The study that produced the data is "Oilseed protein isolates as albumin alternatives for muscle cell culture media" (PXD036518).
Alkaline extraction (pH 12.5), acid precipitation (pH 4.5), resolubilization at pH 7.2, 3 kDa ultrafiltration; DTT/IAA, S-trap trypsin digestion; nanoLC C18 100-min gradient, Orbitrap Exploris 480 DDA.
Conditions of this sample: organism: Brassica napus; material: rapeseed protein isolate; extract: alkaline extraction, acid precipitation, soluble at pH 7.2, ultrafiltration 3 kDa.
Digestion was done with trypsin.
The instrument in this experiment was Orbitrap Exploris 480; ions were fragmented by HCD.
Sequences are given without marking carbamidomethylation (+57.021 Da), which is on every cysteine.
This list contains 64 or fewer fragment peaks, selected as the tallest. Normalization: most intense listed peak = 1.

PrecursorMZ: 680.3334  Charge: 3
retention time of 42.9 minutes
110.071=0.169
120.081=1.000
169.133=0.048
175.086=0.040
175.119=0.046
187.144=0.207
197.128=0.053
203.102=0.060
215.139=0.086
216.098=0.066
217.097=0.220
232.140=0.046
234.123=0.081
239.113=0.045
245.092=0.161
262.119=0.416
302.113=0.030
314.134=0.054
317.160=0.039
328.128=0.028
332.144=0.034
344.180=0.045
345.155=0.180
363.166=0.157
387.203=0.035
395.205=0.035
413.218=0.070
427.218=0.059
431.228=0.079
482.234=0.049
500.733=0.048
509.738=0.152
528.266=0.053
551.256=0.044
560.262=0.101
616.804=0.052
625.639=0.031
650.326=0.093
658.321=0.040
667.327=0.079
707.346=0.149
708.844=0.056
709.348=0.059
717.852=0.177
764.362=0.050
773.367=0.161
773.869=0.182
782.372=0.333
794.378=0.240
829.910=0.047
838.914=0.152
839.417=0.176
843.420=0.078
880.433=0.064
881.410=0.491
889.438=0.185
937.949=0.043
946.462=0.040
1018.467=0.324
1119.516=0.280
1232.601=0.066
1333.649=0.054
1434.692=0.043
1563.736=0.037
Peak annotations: 175.119 (y1), 232.140 (y2), 395.205 (y3), 482.234 (y4), 650.326 (y6), 707.346 (y7), 794.378 (y8), 881.410 (y9), 1018.467 (y10), 509.738 (y10^2), 1119.516 (y11), 560.262 (y11^2), 1232.601 (y12), 616.804 (y12^2), 1333.649 (y13), 667.327 (y13^2), 1434.692 (y14), 717.852 (y14^2), 1563.736 (y15), 782.372 (y15^2), 838.914 (y16^2), 889.438 (y17^2), 946.462 (y18^2), 262.119 (b2), 363.166 (b3), 500.733 (y10-H2O^2), 551.256 (y11-H2O^2), 708.844 (y14-H2O^2), 773.367 (y15-H2O^2), 829.910 (y16-H2O^2), 880.433 (y17-H2O^2), 937.949 (y18-NH3^2), 245.092 (b2-NH3), 345.155 (b3-H2O), 234.123 (a2), 187.144 (TI-CO internal), 197.128 (TI-H2O internal), 203.102 (TT internal), 215.139 (TI internal), 216.098 (NT internal), 239.113 (TH internal), 314.134 (ETT-H2O internal), 332.144 (ETT internal), 344.180 (TIE internal), 110.071 (imm. H), 120.081 (imm. F), 709.348 (y14-H2O^2 M+1), 773.869 (y15-H2O^2 M+1), 839.417 (y16^2 M+1)
Possible peptides:
1) FNTIETTLTHSSGPASYGR, probability 0.99
PTMs: none | Formula: C88H135N25O31 | Calculated monoisotopic mass: 2037.9756 Da | Error: +1.4 ppm | Explained intensity: 89% | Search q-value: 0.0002 | Order not fixed by the main ion series: P14-A15